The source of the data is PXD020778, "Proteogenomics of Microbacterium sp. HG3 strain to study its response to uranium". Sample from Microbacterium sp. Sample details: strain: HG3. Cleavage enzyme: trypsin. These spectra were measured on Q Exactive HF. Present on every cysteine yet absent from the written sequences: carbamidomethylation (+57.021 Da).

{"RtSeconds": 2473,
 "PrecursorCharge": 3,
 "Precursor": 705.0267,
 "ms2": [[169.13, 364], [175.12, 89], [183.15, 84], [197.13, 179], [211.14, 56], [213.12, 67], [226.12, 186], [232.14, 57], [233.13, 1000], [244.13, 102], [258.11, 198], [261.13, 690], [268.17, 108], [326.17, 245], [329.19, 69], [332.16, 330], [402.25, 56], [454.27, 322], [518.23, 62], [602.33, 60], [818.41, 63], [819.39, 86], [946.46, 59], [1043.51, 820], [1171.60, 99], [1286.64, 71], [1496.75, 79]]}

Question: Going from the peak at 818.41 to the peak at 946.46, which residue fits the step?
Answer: They sit 128.05 apart, and that matches glutamine (Q) (residue mass 128.06).

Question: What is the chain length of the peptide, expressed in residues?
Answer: The peptide is 19 residues long.

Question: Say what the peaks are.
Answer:
- 175.12: y1 +R
- 402.25: y3 +LN
- 602.33: y5 +AE
- 818.41: y7 +SE
- 946.46: y8 +Q
- 1043.51: y9 +P
- 1171.60: y10 +K
- 1286.64: y11 +D
- 1496.75: y13 +PL
- 261.13: b2 +M[+15.9949]L
- 332.16: b3 +A
- 518.23: b5 +AD
- 197.13: b2-64
- 268.17: b3-64
- 233.13: a2
- 183.15: internal PL-28
- 211.14: internal PL
- 226.12: internal PQ
- 244.13: internal DK
- 258.11: internal AAD
- 326.17: internal PLD

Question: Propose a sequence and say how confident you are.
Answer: M[+15.9949]LAADVPLDKPQSEAELNR, very high, 99%